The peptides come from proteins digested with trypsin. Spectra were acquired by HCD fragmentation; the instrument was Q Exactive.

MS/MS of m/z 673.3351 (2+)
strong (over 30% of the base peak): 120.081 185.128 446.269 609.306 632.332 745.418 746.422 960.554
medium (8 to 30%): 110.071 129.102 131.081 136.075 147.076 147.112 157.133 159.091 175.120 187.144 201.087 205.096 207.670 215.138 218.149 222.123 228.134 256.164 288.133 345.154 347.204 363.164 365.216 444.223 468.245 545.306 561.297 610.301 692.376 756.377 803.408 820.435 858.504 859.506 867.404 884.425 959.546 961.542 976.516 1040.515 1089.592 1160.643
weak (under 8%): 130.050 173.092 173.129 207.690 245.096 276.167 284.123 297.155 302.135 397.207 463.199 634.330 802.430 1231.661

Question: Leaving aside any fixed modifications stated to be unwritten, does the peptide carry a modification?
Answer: Yes, as follows: oxidation on M9.

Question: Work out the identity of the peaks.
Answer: y1 147.112, y2 218.149, y3 365.216, y5 609.306, y6 756.377, y7 884.425, y9 1040.515, b4 363.164, y1-H2O 129.102, y3-H2O 347.204, y5-CH4SO 545.306, y6-CH4SO 692.376, y7-CH4SO 820.435, y7-NH3 867.404, y9-CH4SO 976.516, b3-H2O 288.133, b4-H2O 345.154, b5-H2O 444.223, a2 131.081, int. PM[Oxidation]FA 463.199, immonium F 120.081

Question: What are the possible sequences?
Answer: GTFGVQFPM[Oxidation]FAK
Match confidence: probable, 95%

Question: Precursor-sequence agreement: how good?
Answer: The calculated value is m/z 673.3341, and the resulting error is +1.5 ppm.

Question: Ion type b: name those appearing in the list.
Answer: b4.

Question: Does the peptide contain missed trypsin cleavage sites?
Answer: No missed sites.

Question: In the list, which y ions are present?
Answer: y1, y2, y3, y5, y6, y7 and y9.